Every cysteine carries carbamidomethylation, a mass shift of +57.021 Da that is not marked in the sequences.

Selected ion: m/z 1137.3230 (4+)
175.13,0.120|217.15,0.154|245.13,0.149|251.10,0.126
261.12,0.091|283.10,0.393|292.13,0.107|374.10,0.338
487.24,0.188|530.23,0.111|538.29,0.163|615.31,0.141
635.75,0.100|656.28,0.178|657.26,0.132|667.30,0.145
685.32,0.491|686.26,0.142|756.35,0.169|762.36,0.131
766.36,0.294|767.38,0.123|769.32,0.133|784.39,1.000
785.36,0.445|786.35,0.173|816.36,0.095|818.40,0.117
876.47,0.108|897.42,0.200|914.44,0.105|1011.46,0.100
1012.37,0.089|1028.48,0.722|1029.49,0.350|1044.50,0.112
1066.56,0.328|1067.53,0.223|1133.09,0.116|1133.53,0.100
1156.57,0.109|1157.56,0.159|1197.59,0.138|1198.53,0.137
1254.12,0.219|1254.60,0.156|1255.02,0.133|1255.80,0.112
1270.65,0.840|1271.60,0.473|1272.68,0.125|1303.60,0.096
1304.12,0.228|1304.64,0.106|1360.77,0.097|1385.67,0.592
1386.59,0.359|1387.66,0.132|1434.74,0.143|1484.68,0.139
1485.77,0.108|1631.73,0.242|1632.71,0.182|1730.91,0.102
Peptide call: LHTDAFVPGQPFELQFLVLENEYQVFVN[+0.9840]NKPICQFAHR, 85%; else LHTDAFVPGQPFELQFLVLENEYQVFVNN[+0.9840]KPICQFAHR, 10%
Positional isomers that this scan does not fully resolve.
Molecular formula: C211H309N53O58S; Calculated monoisotopic mass: 4545.2580 Da; Share of listed intensity explained: 69%; Order not shown by the fragments: L1-H2, T3-A5, P8-Q10, P11-F12, E13-L17, V18-L19, E20-Q24, P31-I32, C33-Q34, F35-H37
Assigned peaks, taking the likeliest candidate: 175.13 (y1) | 530.23 (y4) | 818.40 (y6) | 1028.48 (y8) | 1156.57 (y9) | 1270.65 (y10) | 635.75 (y10++) | 1385.67 (y11) | 1484.68 (y12) | 1631.73 (y13) | 816.36 (y13++) | 1730.91 (y14) | 1197.59 (y19++) | 1304.12 (y21++) | 251.10 (b2) | 538.29 (b5) | 685.32 (b6) | 784.39 (b7) | 1066.56 (b10) | 656.28 (b12++) | 667.30 (b6-H2O) | 766.36 (b7-H2O) | 756.35 (a7) | 914.44 (y7-NH3 or b16++) | 1011.46 (y8-NH3 or y16++) | 1254.12 (y20++ or b22-H2O++) | 686.26 (b6 13C) | 767.38 (b7-H2O 13C) | 785.36 (b7 13C) | 1029.49 (y8 13C) | 1067.53 (b10 13C) | 1271.60 (y10 13C) | 1386.59 (y11 13C) | 1485.77 (y12 13C) | 1632.71 (y13 13C)

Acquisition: Cleaved with trypsin. Fragmentation by HCD. The fragment scans are low resolution (about ±0.5 m/z).